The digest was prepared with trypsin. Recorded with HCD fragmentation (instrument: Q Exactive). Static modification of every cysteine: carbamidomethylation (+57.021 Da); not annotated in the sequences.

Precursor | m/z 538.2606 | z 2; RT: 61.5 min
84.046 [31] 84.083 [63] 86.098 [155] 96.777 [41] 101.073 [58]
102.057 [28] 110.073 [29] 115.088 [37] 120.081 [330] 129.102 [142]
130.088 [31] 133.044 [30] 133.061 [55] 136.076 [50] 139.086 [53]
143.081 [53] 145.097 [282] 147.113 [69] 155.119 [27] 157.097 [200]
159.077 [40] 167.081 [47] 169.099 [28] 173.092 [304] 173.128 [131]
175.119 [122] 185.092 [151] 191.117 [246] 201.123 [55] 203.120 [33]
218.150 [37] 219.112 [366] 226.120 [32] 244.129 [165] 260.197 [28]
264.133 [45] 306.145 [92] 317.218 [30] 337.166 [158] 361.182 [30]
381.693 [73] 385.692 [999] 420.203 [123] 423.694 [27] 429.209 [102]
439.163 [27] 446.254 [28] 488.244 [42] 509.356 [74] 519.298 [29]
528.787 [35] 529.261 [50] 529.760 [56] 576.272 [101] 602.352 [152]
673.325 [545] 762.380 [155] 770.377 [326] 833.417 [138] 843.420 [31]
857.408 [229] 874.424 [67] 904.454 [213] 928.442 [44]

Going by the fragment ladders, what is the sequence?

For the precursor at m/z 538.2606 in charge state 2+, the neutral mass is 1074.507 Da.

The y-ion series, read from the C-terminus, with a start of 19.018 (water plus a proton):
y1 175.119: +156.101 = R
y 361.182: +186.063 = a gap (could be W, or A + D, or E + G, in either order)
y 576.272: +215.090 = a gap (could be N + T, or Q + S, in either order)
y 673.325: +97.053 = P
y 770.377: +97.052 = P
y 857.408: +87.031 = S
y 928.442: +71.034 = A
MH+ - last y ion: 147.07 = F

We read the b series from the N-terminus, starting from a proton (1.007):
b2 219.112: +218.105 = a gap (could be A + F, in either order)
b3 306.145: +87.033 = S

Result: FASPP[gap 215.090][gap 186.063]R, incomplete where a mass is shown.

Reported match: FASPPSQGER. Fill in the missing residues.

Gap 215.090 -> SQ (215.091)
Gap 186.063 -> GE (186.064)
The peptide's calculated mass is 1074.509 Da.

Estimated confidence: almost certain, 99%
Peak annotations: immonium F at 120.081, internal SP-CO at 157.097, internal AS at 159.077, internal SP-H2O at 167.081, y(1) at 175.119, internal SP at 185.092, a(2) at 191.117, b(2) at 219.112, b(3) at 306.145, y(6)²⁺ at 337.166, y(3) at 361.182, y(7)²⁺ at 385.692, y(8)-H2O²⁺ at 420.203, y(8)²⁺ at 429.209, prec-H2O²⁺ at 529.261, prec-H2O²⁺ M+1 at 529.760, y(5) at 576.272, y(6) at 673.325, y(7) at 770.377, y(8) at 857.408, y(9) at 928.442